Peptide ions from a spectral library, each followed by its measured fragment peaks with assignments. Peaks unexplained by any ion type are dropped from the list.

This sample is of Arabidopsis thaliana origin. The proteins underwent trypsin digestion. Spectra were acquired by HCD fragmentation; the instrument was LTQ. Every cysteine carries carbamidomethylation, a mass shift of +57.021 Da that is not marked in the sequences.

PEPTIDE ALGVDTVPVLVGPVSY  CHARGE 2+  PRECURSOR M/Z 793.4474
136.076 / 27 = imm Y
157.134 / 26 = a2
182.081 / 50 = y1
185.130 / 26 = b2
242.149 / 27 = b3
254.149 / 86 = internal VGP
269.112 / 100 = y2
284.159 / 20 = internal PVS
310.212 / 54 = internal PVL
313.222 / 18 = a4
341.180 / 45 = internal GPVS
341.219 / 16 = b4
353.218 / 30 = internal VGPV
367.234 / 19 = internal LVGP
385.206 / 15 = internal LGVD
409.279 / 33 = internal VPVL
465.235 / 43 = y4
466.302 / 33 = internal PVLVG
522.253 / 71 = y5
539.279 / 35 = b6-H2O
557.292 / 34 = b6
621.328 / 24 = y6
638.351 / 37 = b7-H2O
656.361 / 31 = b7
930.531 / 35 = y9
Conf.: 99%

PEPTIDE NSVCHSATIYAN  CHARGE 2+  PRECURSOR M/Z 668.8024
110.072 / 6 = imm H
133.061 / 82 = y1
136.076 / 100 = imm Y
187.071 / 28 = y2-NH3
187.144 / 5 = internal TI-CO
197.128 / 11 = internal TI-H2O
202.083 / 4 = b2
204.098 / 46 = y2
207.113 / 16 = internal YA-CO
215.139 / 4 = internal TI
235.107 / 25 = internal YA
249.159 / 5 = internal IY-CO
277.153 / 5 = internal IY
350.135 / 4 = y3-NH3
367.159 / 13 = y3
420.175 / 4 = b8-H2O++
429.182 / 5 = b8++
476.719 / 6 = b9-H2O++
598.242 / 7 = b5
685.272 / 7 = b6
738.296 / 5 = b7-H2O
756.307 / 8 = b7
839.346 / 26 = b8-H2O
857.358 / 26 = b8
952.429 / 29 = b9-H2O
970.442 / 24 = b9
1133.502 / 9 = b10
Conf.: 99%

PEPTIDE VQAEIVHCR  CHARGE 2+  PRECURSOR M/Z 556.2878
101.071 / 28 = imm Q
102.055 / 30 = imm E
110.071 / 70 = imm H
175.119 / 67 = y1
211.107 / 61 = b2-NH3
228.134 / 65 = b2
282.145 / 40 = b3-NH3
410.207 / 21 = b4-H2O
472.207 / 29 = y3
498.245 / 33 = y8-NH3++
571.284 / 44 = y4
684.364 / 30 = y5
813.391 / 34 = y6
884.434 / 100 = y7
Conf.: 99%

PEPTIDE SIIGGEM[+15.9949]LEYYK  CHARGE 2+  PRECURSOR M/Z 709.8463
104.053 / 11 = imm M
129.102 / 12 = y1-H2O
130.086 / 7 = y1-NH3
136.075 / 57 = imm Y
143.118 / 7 = internal IG-CO
147.112 / 17 = y1
171.113 / 9 = internal IG
173.128 / 100 = a2
201.123 / 67 = b2
228.134 / 4 = internal IGG
261.125 / 5 = internal M[+15.9949]L
299.138 / 51 = internal YY-CO
310.176 / 10 = y2
314.207 / 5 = b3
327.132 / 16 = internal YY
473.239 / 13 = y3
602.282 / 11 = y4
609.788 / 8 = y10++
610.291 / 12 = y10++ 13C
715.367 / 5 = y5
862.398 / 6 = y6
984.466 / 5 = y8-CH4SO
1041.486 / 22 = y9-CH4SO
1048.461 / 8 = y8
1105.484 / 38 = y9
1154.575 / 8 = y10-CH4SO
1218.570 / 12 = y10
Conf.: 99%